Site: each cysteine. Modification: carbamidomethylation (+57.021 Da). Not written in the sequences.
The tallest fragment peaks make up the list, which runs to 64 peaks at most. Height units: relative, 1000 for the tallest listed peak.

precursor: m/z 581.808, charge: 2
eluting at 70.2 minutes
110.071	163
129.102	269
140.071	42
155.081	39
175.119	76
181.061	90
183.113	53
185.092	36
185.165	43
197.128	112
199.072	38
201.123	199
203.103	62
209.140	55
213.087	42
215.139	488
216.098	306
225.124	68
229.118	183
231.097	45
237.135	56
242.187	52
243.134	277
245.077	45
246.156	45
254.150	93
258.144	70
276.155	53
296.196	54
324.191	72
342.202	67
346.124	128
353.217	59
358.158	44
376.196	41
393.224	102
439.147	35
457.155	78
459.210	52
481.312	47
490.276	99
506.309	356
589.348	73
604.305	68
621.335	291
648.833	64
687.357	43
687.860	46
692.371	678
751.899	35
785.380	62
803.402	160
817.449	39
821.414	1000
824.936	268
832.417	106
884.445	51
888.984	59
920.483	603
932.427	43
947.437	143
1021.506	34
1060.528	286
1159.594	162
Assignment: ELVEADLFAR 99%
PTMs: none | Molecular formula: C52H83N13O17 | Monoisotopic mass: 1161.6030 Da | Cleavages seen: 8 of 9 | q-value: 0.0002 | Observed mass: 1161.601 Da
Peak annotations: y7 (821.414), y6 (692.371), y8 (920.483), a2 (215.139), y4 (506.309), y5 (621.335), b2 (243.134), int VE-CO (201.123), int VE (229.118), y7-H2O (803.402), y3 (393.224), y1 (175.119), b3-H2O (324.191), y5-NH3 (604.305), b2-H2O (225.124), b3 (342.202), y2 (246.156), y3-NH3 (376.196)
Further peaks fit a co-eluting peptide: SQVETEDLILKPGVVHVIDIDRGDEK/5 at m/z 581.71, with b2 (216.098), y2 (276.155), y7 (832.417), y8 (947.437), y9 (1060.528), y10 (1159.594)

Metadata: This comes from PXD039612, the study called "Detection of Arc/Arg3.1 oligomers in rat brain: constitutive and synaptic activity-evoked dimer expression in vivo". The sample comes from Rattus norvegicus. The digesting enzyme was trypsin. These are HCD spectra acquired on Orbitrap Exploris 480.